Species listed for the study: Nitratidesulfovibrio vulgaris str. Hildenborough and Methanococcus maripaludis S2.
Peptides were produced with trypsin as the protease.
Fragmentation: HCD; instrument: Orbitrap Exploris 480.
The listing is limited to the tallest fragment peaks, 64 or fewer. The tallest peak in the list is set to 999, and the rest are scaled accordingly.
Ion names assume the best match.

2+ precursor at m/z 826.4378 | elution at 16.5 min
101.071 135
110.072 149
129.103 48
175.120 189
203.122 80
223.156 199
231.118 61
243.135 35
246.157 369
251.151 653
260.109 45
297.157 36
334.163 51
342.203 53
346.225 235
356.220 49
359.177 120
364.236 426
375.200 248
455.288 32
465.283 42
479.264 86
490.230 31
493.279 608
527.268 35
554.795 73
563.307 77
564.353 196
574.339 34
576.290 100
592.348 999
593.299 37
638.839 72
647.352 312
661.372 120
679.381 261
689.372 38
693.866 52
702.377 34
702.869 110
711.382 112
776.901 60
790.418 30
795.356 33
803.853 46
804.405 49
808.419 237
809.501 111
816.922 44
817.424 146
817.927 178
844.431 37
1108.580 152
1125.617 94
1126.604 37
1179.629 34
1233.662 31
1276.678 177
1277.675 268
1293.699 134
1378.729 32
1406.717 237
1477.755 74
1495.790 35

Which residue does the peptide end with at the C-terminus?
Arginine, written R.

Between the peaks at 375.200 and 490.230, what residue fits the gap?
For a gap of 115.030, the match is aspartate (D), with residue mass 115.027.

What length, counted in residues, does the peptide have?
15 residues long.

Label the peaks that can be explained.
y2 at 246.157, y12^2 at 647.352, b12 at 1277.675, y3 at 375.200, b13 at 1406.717, y1 at 175.120, parent-NH3^2 at 817.927, y12-NH3 at 1276.678, y10-NH3 at 1108.580, parent-H2O^2 at 817.424, imm(Q) at 101.071, y12 at 1293.699, b3 at 359.177, y13^2 at 711.382, y13-NH3^2 at 702.869, y10 at 1125.617, y8^2 at 479.264, a2 at 203.122, y10^2 at 563.307, b14 at 1477.755, y10-NH3^2 at 554.795, y12-NH3^2 at 638.839, b2 at 231.118, y14^2 at 776.901, internal MQ at 260.109, y7 at 844.431, internal QPA at 297.157, b5 at 527.268, y13-H2O^2 at 702.377, a13 at 1378.729, y4 at 490.230

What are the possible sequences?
{"VMQPAPALPTRDEAR": "99%"}

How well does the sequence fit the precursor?
Expected m/z 826.4329; deviation +6.0 ppm.

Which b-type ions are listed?
b2, b3, b5, b12, b13 and b14.

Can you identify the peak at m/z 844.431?
The ion y7 gives the peak at m/z 844.431; it corresponds to the last 7 residues (PTRDEAR), charge 1+.

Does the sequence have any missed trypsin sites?
Yes, 1: after R11.